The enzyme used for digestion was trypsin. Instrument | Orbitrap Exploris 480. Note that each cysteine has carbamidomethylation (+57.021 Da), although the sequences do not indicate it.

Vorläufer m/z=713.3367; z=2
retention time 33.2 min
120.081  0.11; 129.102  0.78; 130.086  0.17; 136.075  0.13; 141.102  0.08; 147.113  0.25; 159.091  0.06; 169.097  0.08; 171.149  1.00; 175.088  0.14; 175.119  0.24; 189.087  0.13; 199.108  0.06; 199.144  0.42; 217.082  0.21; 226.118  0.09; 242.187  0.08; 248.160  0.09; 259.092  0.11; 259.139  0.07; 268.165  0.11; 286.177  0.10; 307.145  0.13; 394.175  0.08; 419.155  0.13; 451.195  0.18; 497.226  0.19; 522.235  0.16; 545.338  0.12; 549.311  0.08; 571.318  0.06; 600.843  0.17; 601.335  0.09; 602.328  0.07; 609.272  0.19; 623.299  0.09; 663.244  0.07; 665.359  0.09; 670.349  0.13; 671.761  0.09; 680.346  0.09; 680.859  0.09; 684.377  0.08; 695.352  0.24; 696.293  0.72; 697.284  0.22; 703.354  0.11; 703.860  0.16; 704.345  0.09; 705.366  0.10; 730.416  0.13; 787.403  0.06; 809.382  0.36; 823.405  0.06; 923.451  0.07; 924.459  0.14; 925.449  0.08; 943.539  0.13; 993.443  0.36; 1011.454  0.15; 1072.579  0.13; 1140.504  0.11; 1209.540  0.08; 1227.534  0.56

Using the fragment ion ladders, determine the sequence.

Since the precursor at m/z 713.3367 has charge 2+, its neutral mass is 1424.659 Da.

The y ladder begins at 19.018 (water plus a proton) and is read from the C-terminus:
y1 147.113: +128.095 = K
y2 307.145: +160.032 = C(+57.02)
y3 394.175: +87.030 = S
y4 451.195: +57.020 = G
y5 522.235: +71.040 = A
y6 609.272: +87.037 = S
y7 696.293: +87.021 = S
y8 809.382: +113.089 = L/I
y 1011.454: +202.072 = a gap that fits A + M, or D + S (order open)
y 1140.504: +129.050 = E
y 1227.534: +87.030 = S
Step from the final y ion to the whole peptide (MH+): 198.13 = perhaps V + V

With a proton (1.007) as the starting point, the b ladder from the N-terminus reads:
b2 199.144: +198.137 = perhaps V + V
b3 286.177: +87.033 = S

Result: <198.137>SE<202.072>LSSAGSCK, incomplete where a mass is shown. L is written for L/I.

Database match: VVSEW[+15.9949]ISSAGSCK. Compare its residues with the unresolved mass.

198.137 Da is VV, whose residues add up to 198.137.
202.072 Da is W[+15.9949], whose residues add up to 202.074.
Calculated mass 1424.661 Da; observed 1424.659 Da.

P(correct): 90%
Assigned peaks:
171.149 → a2+
129.102 → y1-H2O+
696.293 → y7+
1227.534 → y11+
199.144 → b2+
809.382 → y8+
993.443 → y9-H2O+
147.113 → y1+
217.082 → int(SE)
497.226 → y9-H2O++
609.272 → y6+
451.195 → y4+
130.086 → y1-NH3+
522.235 → y5+
1011.454 → y9+
419.155 → int(SEW[+15.9949])
307.145 → y2+
189.087 → int(SE-CO)
268.165 → b3-H2O+
1140.504 → y10+
286.177 → b3+
394.175 → y3+
159.091 → imm(W)